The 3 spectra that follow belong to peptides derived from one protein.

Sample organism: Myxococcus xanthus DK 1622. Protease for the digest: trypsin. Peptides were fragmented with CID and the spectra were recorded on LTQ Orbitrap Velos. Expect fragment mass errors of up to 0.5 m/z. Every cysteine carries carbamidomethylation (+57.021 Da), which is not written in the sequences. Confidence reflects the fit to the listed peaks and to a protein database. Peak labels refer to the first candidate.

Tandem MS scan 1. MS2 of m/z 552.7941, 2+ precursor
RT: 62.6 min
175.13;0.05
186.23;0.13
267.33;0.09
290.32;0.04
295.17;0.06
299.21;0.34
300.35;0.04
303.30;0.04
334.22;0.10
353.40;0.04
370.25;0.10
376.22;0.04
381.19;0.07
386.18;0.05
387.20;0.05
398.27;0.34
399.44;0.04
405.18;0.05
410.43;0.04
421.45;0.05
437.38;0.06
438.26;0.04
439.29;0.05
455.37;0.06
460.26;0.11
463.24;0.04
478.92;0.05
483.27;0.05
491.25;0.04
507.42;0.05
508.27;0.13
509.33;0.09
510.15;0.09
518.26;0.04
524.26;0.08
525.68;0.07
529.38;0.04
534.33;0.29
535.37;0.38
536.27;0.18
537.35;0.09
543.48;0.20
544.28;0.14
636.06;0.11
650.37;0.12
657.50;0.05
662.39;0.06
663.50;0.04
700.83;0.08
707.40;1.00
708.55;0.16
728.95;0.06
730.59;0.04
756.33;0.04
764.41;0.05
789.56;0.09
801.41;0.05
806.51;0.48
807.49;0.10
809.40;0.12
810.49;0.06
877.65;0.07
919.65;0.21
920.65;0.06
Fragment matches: y1 = 175.13 | y2 = 290.32 | y5 = 650.37 | y6 = 707.40 | y7 = 806.51 | y8 = 919.65 | y8++ = 460.26 | y9++ = 524.26 | b2 = 186.23 | b3 = 299.21 | b4 = 398.27 | b5 = 455.37 | y4-NH3 = 534.33 | b4-NH3 = 381.19 | a4 = 370.25 | b4 13C = 399.44 | y6 13C = 708.55 | y7 13C = 807.49 | y8 13C = 920.65
Rank 1: GQLVGVNFDR (99%)

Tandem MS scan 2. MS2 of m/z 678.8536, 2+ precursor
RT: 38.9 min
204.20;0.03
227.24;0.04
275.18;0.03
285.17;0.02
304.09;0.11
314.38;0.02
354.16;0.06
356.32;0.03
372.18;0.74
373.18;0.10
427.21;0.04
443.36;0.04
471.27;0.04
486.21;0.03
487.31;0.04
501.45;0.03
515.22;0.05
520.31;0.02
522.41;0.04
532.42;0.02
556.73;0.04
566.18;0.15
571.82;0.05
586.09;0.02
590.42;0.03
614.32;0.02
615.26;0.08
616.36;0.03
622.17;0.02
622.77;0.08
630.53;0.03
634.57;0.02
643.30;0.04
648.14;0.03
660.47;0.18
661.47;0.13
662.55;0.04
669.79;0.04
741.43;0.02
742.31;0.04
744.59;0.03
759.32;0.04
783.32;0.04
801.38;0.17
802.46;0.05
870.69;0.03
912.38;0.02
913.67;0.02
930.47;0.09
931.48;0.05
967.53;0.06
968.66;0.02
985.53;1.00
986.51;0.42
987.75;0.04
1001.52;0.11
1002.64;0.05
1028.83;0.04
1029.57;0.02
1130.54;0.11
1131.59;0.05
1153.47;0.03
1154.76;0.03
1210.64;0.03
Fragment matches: y2 = 204.20 | y3 = 275.18 | y4 = 372.18 | y5 = 487.31 | y6 = 615.26 | y8 = 801.38 | y9 = 930.47 | y10 = 1001.52 | y11 = 1130.54 | y11++ = 566.18 | b2 = 227.24 | b3 = 356.32 | b4 = 427.21 | b7 = 742.31 | b9 = 985.53 | b12 = 1210.64 | y4-H2O = 354.16 | y8-H2O = 783.32 | y9-H2O = 912.38 | b9-H2O = 967.53 | y4 13C = 373.18 | y6 13C = 616.36 | y8 13C = 802.46 | y9 13C = 931.48 | b9-H2O 13C = 968.66 | b9 13C = 986.51 | y10 13C = 1002.64 | y11 13C = 1131.59
Rank 1: ILEAEGEKDPAGK (99%)

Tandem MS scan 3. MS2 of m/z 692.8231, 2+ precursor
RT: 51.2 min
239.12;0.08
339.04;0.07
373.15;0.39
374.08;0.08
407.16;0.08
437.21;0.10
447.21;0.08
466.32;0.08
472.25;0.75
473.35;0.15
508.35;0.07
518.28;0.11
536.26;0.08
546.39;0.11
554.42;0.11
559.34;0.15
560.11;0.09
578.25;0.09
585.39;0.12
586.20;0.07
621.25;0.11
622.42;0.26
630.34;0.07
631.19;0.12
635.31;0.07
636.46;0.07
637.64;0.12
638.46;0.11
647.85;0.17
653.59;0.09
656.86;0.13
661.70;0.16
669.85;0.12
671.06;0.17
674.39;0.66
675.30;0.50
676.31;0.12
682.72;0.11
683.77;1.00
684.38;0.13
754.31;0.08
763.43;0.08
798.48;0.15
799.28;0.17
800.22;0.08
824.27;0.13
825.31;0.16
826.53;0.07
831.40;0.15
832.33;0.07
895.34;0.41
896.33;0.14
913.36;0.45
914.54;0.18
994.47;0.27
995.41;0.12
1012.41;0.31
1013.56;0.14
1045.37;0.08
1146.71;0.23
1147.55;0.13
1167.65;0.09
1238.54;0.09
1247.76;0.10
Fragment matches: y3 = 373.15 | y4 = 472.25 | y7 = 831.40 | b2 = 239.12 | b8 = 913.36 | b9 = 1012.41 | b11 = 1238.54 | b4-H2O = 407.16 | b8-H2O = 895.34 | b9-H2O = 994.47 | b5-H2O or y9-H2O++ = 536.26 | prec-H2O++ = 683.77 | y3 13C = 374.08 | y4 13C = 473.35 | y7 13C = 832.33 | b8-H2O 13C = 896.33 | b8 13C = 914.54 | b9-H2O 13C = 995.41 | b9 13C = 1013.56
Rank 1: HTGEEPFDVPEK (99%)

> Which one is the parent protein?
Dipeptidyl-peptidase (MXAN_2498, Q1D9F6).

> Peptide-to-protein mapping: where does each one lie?
ILEAEGEKDPAGK (300-312), HTGEEPFDVPEK (604-615), GQLVGVNFDR (660-669).

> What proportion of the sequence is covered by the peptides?
5% of the sequence (35 out of 725 residues).